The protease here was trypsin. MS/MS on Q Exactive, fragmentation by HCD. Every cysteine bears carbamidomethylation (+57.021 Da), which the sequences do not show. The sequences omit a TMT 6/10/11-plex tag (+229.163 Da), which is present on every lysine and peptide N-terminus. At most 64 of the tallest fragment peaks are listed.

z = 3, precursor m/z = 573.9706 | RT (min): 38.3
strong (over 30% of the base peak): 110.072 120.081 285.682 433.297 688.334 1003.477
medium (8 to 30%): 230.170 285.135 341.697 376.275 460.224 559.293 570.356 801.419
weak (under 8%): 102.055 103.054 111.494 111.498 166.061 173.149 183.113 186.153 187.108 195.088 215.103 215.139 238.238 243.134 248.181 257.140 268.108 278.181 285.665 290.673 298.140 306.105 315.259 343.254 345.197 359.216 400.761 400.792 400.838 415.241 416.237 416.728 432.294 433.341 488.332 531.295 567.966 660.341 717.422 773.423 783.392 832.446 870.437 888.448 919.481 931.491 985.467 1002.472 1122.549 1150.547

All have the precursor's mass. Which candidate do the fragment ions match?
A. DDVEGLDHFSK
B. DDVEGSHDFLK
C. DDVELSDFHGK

Best fit: C

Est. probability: 99%
Interpreted peaks: 433.297 is y2, 110.072 is imm(H), 1003.477 is b7, 285.682 is y3++, 688.334 is b4, 120.081 is imm(F), 460.224 is b2, 570.356 is y3, 230.170 is cleaved tag, 559.293 is b3, 376.275 is y1, 801.419 is b5, 285.135 is internal FH, 359.216 is y4++, 243.134 is internal EL, 985.467 is b7-H2O, 102.055 is imm(E), 660.341 is a4, 717.422 is y4, 1150.547 is b8, 888.448 is b6, 832.446 is y5, 345.197 is b1, 257.140 is internal FH-CO, 919.481 is y6, 773.423 is a5, 416.728 is y5++, 1122.549 is a8, 195.088 is internal HG, 215.139 is internal EL-CO, 215.103 is internal DV, 531.295 is a3, 187.108 is internal DV-CO, 567.966 is precursor-H2O+++, 870.437 is b6-H2O